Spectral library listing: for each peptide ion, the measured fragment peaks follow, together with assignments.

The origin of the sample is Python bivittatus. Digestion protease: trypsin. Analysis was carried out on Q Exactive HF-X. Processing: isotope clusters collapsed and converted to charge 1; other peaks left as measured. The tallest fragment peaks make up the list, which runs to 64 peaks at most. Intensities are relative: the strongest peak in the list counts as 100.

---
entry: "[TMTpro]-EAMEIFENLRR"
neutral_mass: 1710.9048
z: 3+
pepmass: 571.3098
peakList:
  110.0717: 6
  112.0873: 9  # imm R-NH3
  116.0710: 3
  120.0810: 28  # imm F
  158.0925: 4  # y1-NH3
  175.1190: 53  # y1
  230.1702: 6
  261.0904: 3  # internal-ME
  305.2144: 5  # tag ion
  314.1941: 3  # y2-NH3
  323.2248: 3
  332.1277: 3  # internal-AME
  417.7322: 4  # y6++
  434.2572: 10  # b1
  435.2715: 18
  451.3202: 5
  505.2941: 25  # b2
  541.3201: 12  # y4-NH3
  558.3467: 12  # y4
  608.3399: 3  # a3
  636.3344: 21  # b3
  660.3464: 4
  670.3631: 13  # y5-NH3
  678.3564: 6
  687.3907: 5  # y5
  707.3897: 15
  737.3823: 6  # a4
  765.3768: 45  # b4
  767.8814: 3
  774.4254: 7
  791.4382: 5
  817.4316: 25  # y6-NH3
  820.4734: 6
  834.4575: 7  # y6
  878.4614: 11  # b5
  912.4876: 3
  930.5167: 12  # y7-NH3
  947.5418: 20  # y7
  963.4926: 5
  980.5183: 7
  981.5172: 31
  984.5279: 15
  986.5343: 18
  1016.5464: 3
  1059.5577: 10  # y8-NH3
  1076.5824: 6  # y8
  1104.5459: 3
  1122.5615: 4
  1141.6534: 36
  1190.5966: 8  # y9-NH3
  1207.6245: 6  # y9
  1218.6292: 4
  1261.6357: 11  # y10-NH3
  1278.6611: 22  # y10
  1381.6733: 6
  1399.6855: 7
  1407.7025: 3
  1482.7426: 4
  1538.7673: 23
  1551.7748: 27
  1555.7904: 100
  1580.7745: 3
  1584.7852: 4
  1711.9086: 52  # precursor
Confidence in the match: 0.99

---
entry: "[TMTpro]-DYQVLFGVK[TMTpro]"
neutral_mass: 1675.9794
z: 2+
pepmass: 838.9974
peakList:
  110.0716: 6
  120.0810: 9  # imm F
  136.0757: 3  # imm Y
  155.1622: 2
  157.1689: 2
  173.1497: 3
  175.1190: 2
  179.1699: 2
  217.1335: 2
  230.1702: 22
  232.1769: 3
  233.1802: 11
  292.1292: 3  # internal-YQ
  305.2144: 14  # tag ion
  322.2409: 2
  323.2249: 5
  348.2563: 2
  388.2878: 6
  391.1974: 2  # internal-YQV
  418.2977: 2
  420.2415: 42  # b1
  434.2580: 2
  451.3200: 51  # y1
  550.3889: 10  # y2
  555.3103: 5  # a2
  583.3051: 17  # b2
  594.3408: 2
  599.3609: 2
  600.3313: 4
  607.4101: 43  # y3
  649.3486: 6
  683.3685: 8  # a3
  711.3637: 58  # b3
  712.4428: 2
  754.4786: 41  # y4
  768.4215: 3
  782.4376: 12  # a4
  792.4200: 2  # b4-H2O
  796.4166: 8
  810.4322: 60  # b4
  829.9936: 2  # precursor-H2O++
  867.5627: 32  # y5
  895.5223: 5  # a5
  923.5161: 50  # b5
  966.6312: 11  # y6
  1042.5897: 6  # a6
  1070.5854: 24  # b6
  1094.6891: 5  # y7
  1096.6136: 2
  1102.6326: 4
  1127.6064: 21  # b7
  1198.6794: 4  # a8
  1226.6737: 16  # b8
  1257.7548: 10  # y8
  1284.6741: 2
  1372.7781: 5
  1444.8087: 2
  1447.8247: 5
  1498.8295: 2
  1503.8428: 7
  1515.8485: 34
  1520.8641: 70
  1659.9602: 4
  1676.9856: 100  # precursor
Confidence in the match: 0.99